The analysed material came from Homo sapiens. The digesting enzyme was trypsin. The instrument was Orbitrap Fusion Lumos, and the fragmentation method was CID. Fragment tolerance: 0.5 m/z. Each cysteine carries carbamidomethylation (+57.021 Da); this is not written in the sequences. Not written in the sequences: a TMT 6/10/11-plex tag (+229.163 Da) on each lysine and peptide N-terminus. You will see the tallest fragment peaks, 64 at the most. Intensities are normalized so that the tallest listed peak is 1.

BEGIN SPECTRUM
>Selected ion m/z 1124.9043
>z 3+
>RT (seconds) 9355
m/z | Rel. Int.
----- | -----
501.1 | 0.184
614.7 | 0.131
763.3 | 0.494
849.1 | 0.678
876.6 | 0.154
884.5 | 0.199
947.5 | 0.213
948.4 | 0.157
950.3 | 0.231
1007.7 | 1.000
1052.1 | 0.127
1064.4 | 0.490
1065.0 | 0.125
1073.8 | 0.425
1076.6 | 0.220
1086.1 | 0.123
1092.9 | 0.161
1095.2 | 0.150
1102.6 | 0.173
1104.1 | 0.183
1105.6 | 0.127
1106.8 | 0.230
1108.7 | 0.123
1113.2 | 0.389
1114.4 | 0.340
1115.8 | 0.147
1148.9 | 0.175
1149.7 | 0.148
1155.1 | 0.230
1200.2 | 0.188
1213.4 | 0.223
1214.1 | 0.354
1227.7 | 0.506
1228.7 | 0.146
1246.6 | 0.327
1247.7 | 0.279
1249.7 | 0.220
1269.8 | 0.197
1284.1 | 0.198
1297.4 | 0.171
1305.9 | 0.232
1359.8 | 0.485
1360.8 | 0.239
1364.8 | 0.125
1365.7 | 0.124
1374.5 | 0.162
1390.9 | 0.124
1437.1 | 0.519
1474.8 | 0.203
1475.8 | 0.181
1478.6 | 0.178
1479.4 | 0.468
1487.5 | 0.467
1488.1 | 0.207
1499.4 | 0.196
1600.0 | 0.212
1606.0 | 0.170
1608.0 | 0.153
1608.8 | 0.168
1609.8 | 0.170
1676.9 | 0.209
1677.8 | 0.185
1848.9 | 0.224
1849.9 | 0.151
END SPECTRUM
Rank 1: AVPFENLNIHCGDAMDLGLEAIFDQVVR, 0.99
Calculated monoisotopic mass: 3371.6845 Da
Precursor mass error: +1.9 ppm
Backbone bonds with an ion: 15 of 27
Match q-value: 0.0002
Protein match: Arylamine N-acetyltransferase 1 (NAT1, P18440)
Protein's organism: Homo sapiens
Observed mass: 3371.691 Da
Ions assigned: 763.3 (y6), 849.1 (b13²⁺), 884.5 (b14²⁺), 947.5 (y8), 948.4 (y8+i), 950.3 (b15²⁺), 1007.7 (b16²⁺), 1064.4 (b17²⁺), 1073.8 (y19²⁺), 1076.6 (y9), 1092.9 (b18²⁺), 1227.7 (b9), 1246.6 (y11), 1247.7 (y11+i), 1305.9 (b22²⁺), 1359.8 (y12), 1360.8 (y12+i), 1364.8 (b10), 1365.7 (b10+i), 1437.1 (b24²⁺), 1474.8 (y13), 1475.8 (y13+i), 1487.5 (y26²⁺), 1600.0 (b27²⁺), 1676.9 (y15), 1677.8 (y15+i), 1848.9 (y17), 1849.9 (y17+i)